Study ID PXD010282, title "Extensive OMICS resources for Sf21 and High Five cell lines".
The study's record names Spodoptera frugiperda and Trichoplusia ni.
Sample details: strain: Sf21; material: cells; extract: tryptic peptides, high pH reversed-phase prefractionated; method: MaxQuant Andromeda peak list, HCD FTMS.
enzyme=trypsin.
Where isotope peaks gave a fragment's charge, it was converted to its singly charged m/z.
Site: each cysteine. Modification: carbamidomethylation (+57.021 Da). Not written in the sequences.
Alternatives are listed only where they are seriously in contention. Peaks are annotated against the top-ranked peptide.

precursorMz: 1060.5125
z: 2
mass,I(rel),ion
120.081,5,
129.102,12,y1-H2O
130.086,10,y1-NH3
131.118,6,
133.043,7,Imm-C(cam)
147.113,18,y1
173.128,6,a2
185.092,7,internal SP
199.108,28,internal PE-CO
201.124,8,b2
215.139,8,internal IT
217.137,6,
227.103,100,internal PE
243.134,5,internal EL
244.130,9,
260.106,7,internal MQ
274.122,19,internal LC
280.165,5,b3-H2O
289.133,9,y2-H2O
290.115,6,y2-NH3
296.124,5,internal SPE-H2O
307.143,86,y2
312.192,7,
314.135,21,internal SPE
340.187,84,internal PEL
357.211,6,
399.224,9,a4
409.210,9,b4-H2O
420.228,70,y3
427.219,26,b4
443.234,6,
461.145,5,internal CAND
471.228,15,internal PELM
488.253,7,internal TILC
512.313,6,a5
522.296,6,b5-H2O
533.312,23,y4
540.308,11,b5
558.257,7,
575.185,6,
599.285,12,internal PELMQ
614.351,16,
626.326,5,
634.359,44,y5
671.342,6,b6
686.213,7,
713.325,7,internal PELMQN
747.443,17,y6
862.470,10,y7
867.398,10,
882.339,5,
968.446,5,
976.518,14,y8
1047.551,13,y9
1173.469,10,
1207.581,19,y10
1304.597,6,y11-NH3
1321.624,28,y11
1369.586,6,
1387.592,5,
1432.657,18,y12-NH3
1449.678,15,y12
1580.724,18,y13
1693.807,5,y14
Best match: LSPELMQNCANDITILCK
Confidence in the match: confident, 99%
PTMs: only the fixed ones | Chemical formula: C88H150N24O30S3 | Calculated monoisotopic mass: 2119.0112 Da | Mass error: -0.3 ppm | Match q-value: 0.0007 | Residues whose order the peaks leave open: L1-S2, P3-E4